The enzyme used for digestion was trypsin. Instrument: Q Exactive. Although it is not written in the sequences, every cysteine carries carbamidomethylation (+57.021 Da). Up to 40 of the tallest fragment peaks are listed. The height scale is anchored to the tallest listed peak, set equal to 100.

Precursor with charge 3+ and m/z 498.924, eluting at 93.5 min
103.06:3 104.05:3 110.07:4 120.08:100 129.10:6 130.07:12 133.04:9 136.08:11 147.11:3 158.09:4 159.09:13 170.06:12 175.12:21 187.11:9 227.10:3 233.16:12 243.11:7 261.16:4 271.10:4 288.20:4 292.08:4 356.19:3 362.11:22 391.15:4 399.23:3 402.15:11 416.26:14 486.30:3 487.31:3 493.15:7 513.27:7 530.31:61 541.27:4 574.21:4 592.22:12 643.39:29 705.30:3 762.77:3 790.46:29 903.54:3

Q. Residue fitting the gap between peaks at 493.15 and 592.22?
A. The distance between the peaks is 99.07, which fits the residue mass of valine (V), 99.07.

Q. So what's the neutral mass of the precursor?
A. Neutral mass = 3 × (m/z − 1.00728) = 1493.750 Da.

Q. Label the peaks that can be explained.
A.
| m/z | ion |
|---|---|
| 175.12 | y1 |
| 288.20 | y2 |
| 416.26 | y3 |
| 530.31 | y4 |
| 643.39 | y5 |
| 790.46 | y6 |
| 903.54 | y7 |
| 362.11 | b3 |
| 493.15 | b4 |
| 592.22 | b5 |
| 158.09 | y1-NH3 |
| 399.23 | y3-NH3 |
| 513.27 | y4-NH3 |
| 574.21 | b5-H2O |
| 233.16 | int(IF-CO) |
| 243.11 | int(NQ) |
| 261.16 | int(IF) |
| 292.08 | int(CM) |
| 356.19 | int(INQ) |
| 391.15 | int(CMV) |
| 104.05 | immonium M |
| 120.08 | immonium F |
| 133.04 | immonium C(cam) |

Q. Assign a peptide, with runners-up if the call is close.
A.
- SNCMVIFINQIR (0.99)

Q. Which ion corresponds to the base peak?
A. That peak, m/z 120.08, is immonium F: the immonium ion of phenylalanine.

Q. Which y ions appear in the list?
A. y1, y2, y3, y4, y5, y6 and y7.

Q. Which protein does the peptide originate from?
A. Protein RecA (recA, P95469), residues 197 to 208.

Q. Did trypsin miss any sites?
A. None were missed.